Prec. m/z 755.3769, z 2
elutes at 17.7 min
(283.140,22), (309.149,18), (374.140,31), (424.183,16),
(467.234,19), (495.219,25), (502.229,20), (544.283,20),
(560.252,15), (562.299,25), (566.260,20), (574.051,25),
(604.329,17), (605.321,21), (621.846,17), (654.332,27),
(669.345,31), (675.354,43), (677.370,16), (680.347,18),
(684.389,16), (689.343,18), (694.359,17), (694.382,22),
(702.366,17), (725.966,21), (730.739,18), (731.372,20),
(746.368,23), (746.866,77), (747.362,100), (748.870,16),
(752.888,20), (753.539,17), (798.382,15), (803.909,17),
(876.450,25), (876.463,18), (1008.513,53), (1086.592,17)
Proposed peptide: (+42.01)-MEAKGGTVKAASGFN, probability 99%
Formula: C64H104N18O22S
Calculated mass: 1508.7293 Da
Share of listed intensity explained: 49%
Cleavages seen: 8 of 14
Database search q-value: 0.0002
Species: Mus musculus
Neutral mass: 1508.739 Da
Residues whose order the peaks leave open: M1-E2, G5-V8, S12-F14
Matched peaks:
374.140 b3
424.183 y4
467.234 y10-H2O++
495.219 y5
502.229 b4
566.260 y6
604.329 y13++
680.347 b14-H2O++
689.343 b14++
694.359 y7
746.368 precursor-H2O++
746.866 precursor-NH3++
747.362 precursor-NH3++ isotope
798.382 b8-H2O
876.463 y9-H2O
1008.513 y11

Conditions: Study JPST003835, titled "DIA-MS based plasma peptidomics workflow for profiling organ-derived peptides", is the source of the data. Sample source (organism): Mus musculus. The experiment did not involve protease digestion of the sample. Acquisition instrument: timsTOF HT.